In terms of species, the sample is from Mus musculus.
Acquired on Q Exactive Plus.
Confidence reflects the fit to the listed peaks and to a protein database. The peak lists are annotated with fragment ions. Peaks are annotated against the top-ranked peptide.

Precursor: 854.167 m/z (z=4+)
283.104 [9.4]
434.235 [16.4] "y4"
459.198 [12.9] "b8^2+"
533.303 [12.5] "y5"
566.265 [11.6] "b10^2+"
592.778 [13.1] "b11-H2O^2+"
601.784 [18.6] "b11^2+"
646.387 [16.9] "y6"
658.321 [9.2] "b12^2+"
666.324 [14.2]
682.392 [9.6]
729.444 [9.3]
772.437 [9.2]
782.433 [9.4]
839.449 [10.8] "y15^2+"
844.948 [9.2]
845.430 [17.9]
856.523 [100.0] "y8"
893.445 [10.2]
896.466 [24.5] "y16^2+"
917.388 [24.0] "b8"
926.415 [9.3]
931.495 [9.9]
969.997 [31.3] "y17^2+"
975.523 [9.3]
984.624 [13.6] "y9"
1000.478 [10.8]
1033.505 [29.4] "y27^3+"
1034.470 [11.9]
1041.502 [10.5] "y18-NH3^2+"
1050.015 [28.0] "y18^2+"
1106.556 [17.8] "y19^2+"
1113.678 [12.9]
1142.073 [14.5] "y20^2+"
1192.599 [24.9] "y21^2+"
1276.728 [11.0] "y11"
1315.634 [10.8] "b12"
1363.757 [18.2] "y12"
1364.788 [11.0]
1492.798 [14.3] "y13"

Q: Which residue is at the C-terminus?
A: R = arginine.

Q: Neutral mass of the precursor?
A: 3412.639 Da, which is the difference m/z − 1.00728 multiplied by 4.

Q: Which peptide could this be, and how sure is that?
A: IAMPHDDHITALC[Carbamidomethyl]FNNAESYEKPILVTASR (prob. 0.99)

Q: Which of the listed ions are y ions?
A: y4, y5, y6, y8, y9, y11, y12, y13, y15, y16, y17, y18, y19, y20, y21 and y27.

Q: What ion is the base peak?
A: m/z 856.523 is labelled y8, which refers to the last 8 residues (PILVTASR), charge 1+.